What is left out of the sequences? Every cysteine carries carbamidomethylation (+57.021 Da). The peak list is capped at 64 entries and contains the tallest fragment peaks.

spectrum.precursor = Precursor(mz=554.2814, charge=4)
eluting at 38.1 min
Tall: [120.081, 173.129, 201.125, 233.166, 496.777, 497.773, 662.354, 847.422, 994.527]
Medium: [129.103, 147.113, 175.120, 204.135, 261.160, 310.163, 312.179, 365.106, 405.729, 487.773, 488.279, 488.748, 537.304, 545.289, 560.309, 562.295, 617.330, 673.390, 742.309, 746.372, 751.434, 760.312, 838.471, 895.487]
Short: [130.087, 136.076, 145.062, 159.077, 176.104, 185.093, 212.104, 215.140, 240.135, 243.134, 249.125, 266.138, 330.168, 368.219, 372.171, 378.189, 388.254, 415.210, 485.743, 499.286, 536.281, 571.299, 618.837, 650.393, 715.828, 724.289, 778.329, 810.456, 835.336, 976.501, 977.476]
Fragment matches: 147.11 [y1], 388.25 [y3], 560.31 [y5], 673.39 [y6], 810.46 [y7], 405.73 [y7²⁺], 994.53 [y9], 497.77 [y9²⁺], 562.30 [y10²⁺], 618.84 [y11²⁺], 662.35 [y12²⁺], 145.06 [b2], 778.33 [b9], 129.10 [y1-H2O], 130.09 [y1-NH3], 976.50 [y19-NH3²⁺], 760.31 [b9-H2O], 847.42 [b18-H2O²⁺], 330.17 [int. SLE]
Top candidate: SGTTSESGALSLEPSHIGDLQK (prob. 99%)
Modifications: none | Molecular formula: C92H152N26O37 | Theoretical neutral mass: 2213.0812 Da | Precursor mass error: +6.9 ppm | Share of listed intensity explained: 43% | Source protein: FMR1-interacting protein NUFIP2 (NUFIP2, Q7Z417) | Protein positions: 582-603 | Organism: Homo sapiens

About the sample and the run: Biological source: Homo sapiens. Cleaved with trypsin. Spectra were acquired by HCD fragmentation.